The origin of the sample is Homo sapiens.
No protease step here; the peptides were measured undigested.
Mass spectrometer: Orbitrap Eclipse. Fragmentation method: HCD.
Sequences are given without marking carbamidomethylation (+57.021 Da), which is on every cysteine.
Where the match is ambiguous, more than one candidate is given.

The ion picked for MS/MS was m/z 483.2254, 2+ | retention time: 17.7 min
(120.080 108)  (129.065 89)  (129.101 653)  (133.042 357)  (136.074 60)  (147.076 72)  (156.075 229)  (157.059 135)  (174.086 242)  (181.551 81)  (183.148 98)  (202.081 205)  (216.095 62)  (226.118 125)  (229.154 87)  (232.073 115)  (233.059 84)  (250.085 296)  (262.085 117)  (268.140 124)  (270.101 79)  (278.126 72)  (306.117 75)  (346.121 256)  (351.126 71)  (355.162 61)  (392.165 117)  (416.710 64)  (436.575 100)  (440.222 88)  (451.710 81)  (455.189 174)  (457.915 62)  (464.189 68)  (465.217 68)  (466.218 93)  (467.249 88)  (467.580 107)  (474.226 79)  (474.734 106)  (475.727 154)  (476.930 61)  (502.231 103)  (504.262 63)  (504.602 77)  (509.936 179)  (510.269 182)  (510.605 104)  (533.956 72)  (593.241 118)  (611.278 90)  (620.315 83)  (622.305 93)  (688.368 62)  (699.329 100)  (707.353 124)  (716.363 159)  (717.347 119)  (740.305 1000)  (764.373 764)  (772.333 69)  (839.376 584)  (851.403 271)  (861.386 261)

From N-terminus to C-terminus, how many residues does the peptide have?
9 amino acid residues.

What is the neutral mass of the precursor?
964.436 Da = 2 × (m/z − 1.00728).

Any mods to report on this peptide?
The answer is no.

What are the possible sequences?
NSGSRITCA - very high, 99%

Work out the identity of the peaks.
immonium C(cam) at 133.042, a2 at 174.086, b2 at 202.081, y2-H2O at 232.073, y2 at 250.085, parent-H2O 2+ at 474.226, b5 at 502.231, y5 at 620.315, a7 at 688.368, b7-NH3 at 699.329, y6 at 707.353, b7 at 716.363, y7 at 764.373, y8 at 851.403

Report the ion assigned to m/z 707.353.
The peak at m/z 707.353 is assigned to y6, which represents the last 6 residues (SRITCA), charge 1+.

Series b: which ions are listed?
b2, b5 and b7.

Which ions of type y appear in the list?
y2, y5, y6, y7 and y8.